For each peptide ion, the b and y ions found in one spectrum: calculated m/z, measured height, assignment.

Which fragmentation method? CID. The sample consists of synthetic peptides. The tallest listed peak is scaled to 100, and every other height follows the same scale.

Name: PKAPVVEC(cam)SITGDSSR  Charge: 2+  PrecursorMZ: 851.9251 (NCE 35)
262.151/0.4 [y2];
297.192/11.4 [b3];
349.183/12.5 [y3];
441.231/1.0 [b8 2+];
464.210/1.8 [y4];
493.313/3.5 [b5];
521.231/9.9 [y5];
541.289/1.1 [b10 2+];
556.238/1.0 [y10 2+];
592.382/10.2 [b6];
620.324/1.5 [b12 2+];
622.279/15.2 [y6];
655.306/2.2 [y12 2+];
677.837/2.4 [b13 2+];
703.833/30.3 [y13 2+];
721.353/9.8 [b14 2+];
721.424/9.8 [b7];
735.363/4.9 [y7];
739.351/26.0 [y14 2+];
764.869/3.5 [b15 2+];
803.399/11.1 [y15 2+];
822.395/15.9 [y8];
881.455/4.5 [b8];
968.487/3.5 [b9];
982.426/24.6 [y9];
1081.571/5.5 [b10];
1111.468/36.8 [y10];
1182.619/6.1 [b11];
1210.537/28.3 [y11];
1239.640/1.8 [b12];
1309.605/4.3 [y12];
1354.667/17.5 [b13];
1406.658/100.0 [y13];
1441.699/0.9 [b14];
1477.695/38.8 [y14];
1528.731/1.6 [b15];
1605.790/0.1 [y15]

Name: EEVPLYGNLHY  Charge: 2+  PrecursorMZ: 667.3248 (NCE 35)
259.092/9.1 [b2];
302.148/0.1 [y5 2+];
319.140/1.9 [y2];
358.161/11.5 [b3];
432.224/1.3 [y3];
440.222/0.1 [y7 2+];
455.214/0.2 [b4];
488.748/100.0 [y8 2+];
538.282/12.2 [y9 2+];
546.267/2.4 [y4];
568.298/1.9 [b5];
576.788/1.1 [b10 2+];
603.289/35.1 [y5];
731.361/5.8 [b6];
766.352/19.3 [y6];
788.383/0.5 [b7];
879.436/2.6 [y7];
902.425/0.3 [b8];
976.489/81.3 [y8];
1015.509/0.5 [b9];
1075.557/4.4 [y9];
1152.568/0.1 [b10];
1204.600/0.1 [y10]

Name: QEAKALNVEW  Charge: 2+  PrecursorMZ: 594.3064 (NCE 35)
205.097/52.5 [y1];
258.108/7.7 [b2];
329.146/3.9 [b3];
334.140/36.0 [y2];
378.206/1.0 [b7 2+];
430.237/6.1 [y7 2+];
433.208/25.1 [y3];
457.241/3.2 [b4];
465.756/1.9 [y8 2+];
492.261/100.0 [b9 2+];
528.278/4.7 [b5];
530.277/5.0 [y9 2+];
547.251/47.1 [y4];
641.362/24.6 [b6];
660.335/15.9 [y5];
731.372/11.8 [y6];
755.405/16.9 [b7];
854.473/45.8 [b8];
859.467/7.8 [y7];
930.504/23.0 [y8];
983.516/52.7 [b9];
1059.547/0.7 [y9]

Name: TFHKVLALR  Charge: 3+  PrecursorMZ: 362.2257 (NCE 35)
175.119/10.1 [y1];
180.124/0.6 [y3 2+];
193.595/0.9 [b3 2+];
236.666/4.7 [y4 2+];
249.123/13.6 [b2];
257.642/1.9 [b4 2+];
286.200/2.7 [y5 2+];
288.203/9.0 [y2];
307.176/13.7 [b5 2+];
350.247/27.2 [y6 2+];
359.240/0.5 [y3];
386.182/6.1 [b3];
399.237/3.9 [b7 2+];
418.777/100.0 [y7 2+];
455.779/1.6 [b8 2+];
472.324/22.1 [y4];
492.311/17.3 [y8 2+];
514.277/4.5 [b4];
571.393/9.4 [y5];
613.346/3.5 [b5];
699.488/2.8 [y6];
726.430/0.2 [b6];
797.467/0.1 [b7];
836.547/0.1 [y7]

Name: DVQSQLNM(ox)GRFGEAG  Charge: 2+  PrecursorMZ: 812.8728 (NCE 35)
276.119/0.7 [y3];
333.140/2.1 [y4];
343.161/4.9 [b3];
347.169/0.6 [y7 2+];
430.193/3.5 [b4];
480.209/13.6 [y5];
534.251/0.3 [y10 2+];
558.252/4.9 [b5];
573.272/3.4 [b10 2+];
598.280/0.9 [y11 2+];
636.310/9.1 [y6];
641.796/3.0 [y12 2+];
646.806/2.9 [b11 2+];
671.336/17.3 [b6];
675.317/6.6 [b12 2+];
693.331/23.4 [y7];
705.825/16.2 [y13 2+];
739.838/100.0 [b13 2+];
755.359/3.4 [y14 2+];
775.357/64.9 [b14 2+];
785.379/4.9 [b7];
840.367/9.8 [y8];
932.414/14.1 [b8];
954.410/31.4 [y9];
989.436/4.8 [b9];
1067.494/20.4 [y10];
1145.537/33.9 [b10];
1195.552/5.6 [y11];
1282.584/13.6 [y12];
1292.605/12.5 [b11];
1349.627/4.2 [b12];
1410.643/0.5 [y13];
1478.669/0.6 [b13]

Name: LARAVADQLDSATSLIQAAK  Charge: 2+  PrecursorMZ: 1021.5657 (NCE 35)
289.187/1.6 [y3];
341.230/4.0 [b3];
412.267/3.8 [b4];
417.246/9.8 [y4];
495.285/1.5 [y10 2+];
511.335/5.5 [b5];
527.288/0.9 [b10 2+];
530.330/7.0 [y5];
582.372/8.7 [b6];
606.323/1.9 [b12 2+];
609.340/1.0 [y12 2+];
643.414/5.4 [y6];
656.846/1.9 [b13 2+];
673.370/1.2 [y13 2+];
697.399/88.5 [b7];
700.362/2.3 [b14 2+];
730.446/10.1 [y7];
730.883/10.1 [y14 2+];
756.904/7.3 [b15 2+];
766.402/1.2 [y15 2+];
813.446/2.8 [b16 2+];
825.458/10.9 [b8];
831.493/7.1 [y8];
851.455/2.5 [y17 2+];
877.476/4.4 [b17 2+];
902.531/5.7 [y9];
912.994/15.8 [b18 2+];
929.505/7.6 [y18 2+];
938.542/13.3 [b9];
965.024/3.9 [y19 2+];
989.563/100.0 [y10];
1053.569/83.0 [b10];
1104.589/9.1 [y11];
1140.601/7.8 [b11];
1211.638/16.0 [b12];
1217.674/4.5 [y12];
1312.686/9.9 [b13];
1345.732/47.9 [y13];
1399.718/7.8 [b14];
1460.759/5.9 [y14];
1512.802/18.7 [b15];
1531.796/4.7 [y15];
1625.886/29.2 [b16];
1630.865/1.7 [y16];
1701.902/4.0 [y17];
1753.944/16.3 [b17];
1824.981/7.7 [b18];
1858.003/0.1 [y18];
1896.019/4.6 [b19]

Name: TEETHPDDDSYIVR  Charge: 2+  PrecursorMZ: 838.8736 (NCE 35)
274.187/0.5 [y2];
360.140/0.6 [b3];
387.271/1.0 [y3];
434.214/0.3 [y7 2+];
461.188/0.8 [b4];
463.180/0.1 [b8 2+];
520.694/0.1 [b9 2+];
540.254/2.3 [y9 2+];
550.335/0.7 [y4];
564.210/0.2 [b10 2+];
598.247/16.6 [b5];
608.783/8.0 [y10 2+];
637.367/13.5 [y5];
645.741/0.2 [b11 2+];
659.307/7.1 [y11 2+];
695.299/0.7 [b6];
702.284/0.3 [b12 2+];
723.828/7.2 [y12 2+];
751.818/0.2 [b13 2+];
752.394/8.5 [y6];
788.350/1.1 [y13 2+];
810.326/4.0 [b7];
867.421/7.3 [y7];
925.353/4.9 [b8];
982.448/3.7 [y8];
1040.380/8.0 [b9];
1079.500/100.0 [y9];
1127.412/0.5 [b10];
1216.559/6.0 [y10];
1290.476/1.0 [b11];
1317.607/1.5 [y11];
1403.560/1.6 [b12];
1446.650/0.7 [y12];
1502.628/2.1 [b13]

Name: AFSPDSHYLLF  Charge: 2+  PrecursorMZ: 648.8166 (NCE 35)
219.113/8.5 [b2];
279.170/27.4 [y2];
306.145/13.6 [b3];
390.208/1.4 [y6 2+];
392.254/1.6 [y3];
403.198/0.9 [b4];
453.193/1.0 [b8 2+];
496.248/21.8 [y8 2+];
509.735/10.1 [b9 2+];
518.225/4.0 [b5];
539.764/46.4 [y9 2+];
555.318/2.6 [y4];
566.277/100.0 [b10 2+];
605.257/5.2 [b6];
613.298/4.1 [y10 2+];
692.377/1.5 [y5];
742.315/2.3 [b7];
779.409/2.9 [y6];
894.436/3.4 [y7];
905.379/4.0 [b8];
991.488/30.5 [y8];
1018.463/52.8 [b9];
1078.520/28.1 [y9];
1131.547/54.0 [b10];
1225.589/0.1 [y10]